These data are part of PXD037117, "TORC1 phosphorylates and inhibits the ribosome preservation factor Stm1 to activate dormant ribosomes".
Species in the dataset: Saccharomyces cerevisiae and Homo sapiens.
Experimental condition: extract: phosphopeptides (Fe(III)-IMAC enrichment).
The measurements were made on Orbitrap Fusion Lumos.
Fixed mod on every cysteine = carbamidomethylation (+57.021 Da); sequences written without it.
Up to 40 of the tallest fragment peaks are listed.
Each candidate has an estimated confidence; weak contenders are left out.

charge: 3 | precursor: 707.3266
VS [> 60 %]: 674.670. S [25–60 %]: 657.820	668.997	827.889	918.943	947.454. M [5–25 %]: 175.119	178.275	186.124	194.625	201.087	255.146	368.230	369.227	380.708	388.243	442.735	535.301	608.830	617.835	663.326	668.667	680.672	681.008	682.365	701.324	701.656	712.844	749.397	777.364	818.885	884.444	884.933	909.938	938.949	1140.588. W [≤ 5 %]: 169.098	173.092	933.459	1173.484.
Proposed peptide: KGS[Phospho]ITEYTAAEEKEDGRR (confidence 95%); or KGSIT[Phospho]EYTAAEEKEDGRR (confidence 5%)
Same sequence; the site is what is uncertain.
Chemical formula: C84H139N26O36P
Calculated monoisotopic mass: 2118.9583 Da
Backbone bonds with an ion: 7 of 17
Neutral mass: 2118.958 Da
Order not shown by the fragments: K1-G2, S3-I4, Y7-E12, K13-D15, G16-R17
Peak labels under the best match: 169.10 = b2-NH3+; 173.09 = internal TA; 175.12 = y1+; 186.12 = b2+; 194.63 = y3++; 201.09 = internal AE; 255.15 = b3-H3PO4+; 368.23 = b4-H3PO4+; 380.71 = y6++; 388.24 = y3+; 674.67 = p-H3PO4+++; 701.32 = p-H2O+++; 701.66 = p-NH3+++; 712.84 = y12++; 777.36 = y13++; 818.89 = y14-H2O++; 827.89 = y14++; 918.94 = y16-H3PO4++; 947.45 = y17-H3PO4++